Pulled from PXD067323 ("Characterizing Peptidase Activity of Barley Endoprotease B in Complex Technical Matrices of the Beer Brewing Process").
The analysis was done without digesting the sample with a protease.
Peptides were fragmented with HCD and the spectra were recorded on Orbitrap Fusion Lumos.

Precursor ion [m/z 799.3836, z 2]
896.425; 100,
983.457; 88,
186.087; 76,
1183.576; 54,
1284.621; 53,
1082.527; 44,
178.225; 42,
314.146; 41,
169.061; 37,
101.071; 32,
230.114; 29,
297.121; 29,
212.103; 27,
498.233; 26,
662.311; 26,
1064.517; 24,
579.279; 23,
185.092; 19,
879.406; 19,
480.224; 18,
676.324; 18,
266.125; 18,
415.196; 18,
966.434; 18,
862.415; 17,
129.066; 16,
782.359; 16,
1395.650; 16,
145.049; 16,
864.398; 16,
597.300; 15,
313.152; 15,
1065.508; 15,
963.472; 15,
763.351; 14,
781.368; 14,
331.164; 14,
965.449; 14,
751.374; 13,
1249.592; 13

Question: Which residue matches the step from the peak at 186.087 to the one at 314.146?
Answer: A residue mass of 128.059, that of glutamine (Q), matches the observed gap of 128.059.

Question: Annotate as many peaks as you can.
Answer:
| m/z | ion |
|---|---|
| 662.311 | y6 |
| 896.425 | y8 |
| 983.457 | y9 |
| 1082.527 | y10 |
| 1183.576 | y11 |
| 1284.621 | y12 |
| 186.087 | b2 |
| 314.146 | b3 |
| 415.196 | b4 |
| 1064.517 | b10 |
| 1249.592 | b12 |
| 331.164 | y3-H2O |
| 879.406 | y8-NH3 |
| 965.449 | y9-H2O |
| 966.434 | y9-NH3 |
| 1065.508 | y10-NH3 |
| 1395.650 | y13-NH3 |
| 169.061 | b2-NH3 |
| 297.121 | b3-NH3 |
| 498.233 | b5-H2O |
| 597.300 | b6-H2O |
| 782.359 | b8-NH3 |
| 185.092 | int SP |
| 212.103 | int QT-H2O |
| 230.114 | int QT |
| 266.125 | int HQ |
| 101.071 | imm. Q |

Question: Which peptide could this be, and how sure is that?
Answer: GQQTTVSPHQGQQTT, 99%

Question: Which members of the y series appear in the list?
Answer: y6, y8, y9, y10, y11 and y12.

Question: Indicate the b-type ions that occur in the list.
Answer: b2, b3, b4, b10 and b12.

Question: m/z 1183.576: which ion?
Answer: mz=1183.576; ion=y11; description=the last 11 residues (TVSPHQGQQTT), charge 1+